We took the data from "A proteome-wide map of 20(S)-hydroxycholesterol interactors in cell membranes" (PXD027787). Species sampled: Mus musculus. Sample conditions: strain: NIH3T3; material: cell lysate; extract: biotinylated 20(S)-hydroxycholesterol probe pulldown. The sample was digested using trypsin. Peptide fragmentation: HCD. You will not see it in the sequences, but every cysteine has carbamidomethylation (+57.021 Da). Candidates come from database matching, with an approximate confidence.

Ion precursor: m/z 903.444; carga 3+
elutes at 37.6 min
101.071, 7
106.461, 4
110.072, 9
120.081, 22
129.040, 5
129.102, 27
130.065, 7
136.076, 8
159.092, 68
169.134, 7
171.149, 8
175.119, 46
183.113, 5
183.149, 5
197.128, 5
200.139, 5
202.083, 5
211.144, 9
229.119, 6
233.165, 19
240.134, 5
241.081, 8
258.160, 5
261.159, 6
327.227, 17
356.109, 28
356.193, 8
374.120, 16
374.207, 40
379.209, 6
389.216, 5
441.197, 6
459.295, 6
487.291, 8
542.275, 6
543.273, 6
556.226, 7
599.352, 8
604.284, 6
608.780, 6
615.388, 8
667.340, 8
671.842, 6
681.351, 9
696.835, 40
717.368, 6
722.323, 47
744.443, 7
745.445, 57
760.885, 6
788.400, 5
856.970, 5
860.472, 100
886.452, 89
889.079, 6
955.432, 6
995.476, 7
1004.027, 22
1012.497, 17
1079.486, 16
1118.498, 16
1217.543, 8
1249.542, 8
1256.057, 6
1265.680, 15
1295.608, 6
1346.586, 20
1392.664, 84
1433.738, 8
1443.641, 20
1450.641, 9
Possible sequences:
* EEDLSQPLYIKPPADSHALGEWGR 0.90
Modified residues: none
Chemical formula: C121H182N32O39
Calculated mass: 2707.3242 Da
Share of listed intensity explained: 40%
Cleavages seen: 10 of 23
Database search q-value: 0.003
Protein's organism: Mus musculus
Measured neutral mass: 2707.310 Da
Annotated peaks:
  175.119 y1
  604.284 y5
  717.368 y6
  788.400 y7
  1012.497 y9
  1295.608 y12
  1392.664 y13
  696.835 y13^2
  760.885 y14^2
  1004.027 y18^2
  374.120 b3
  995.476 y9-NH3
  241.081 b2-H2O
  356.109 b3-H2O
  556.226 b5-H2O
  374.207 PLY internal
  379.209 HALG internal
  487.291 PLYI internal
  615.388 PLYIK internal
  101.071 imm. Q
  110.072 imm. H
  136.076 imm. Y
  159.092 imm. W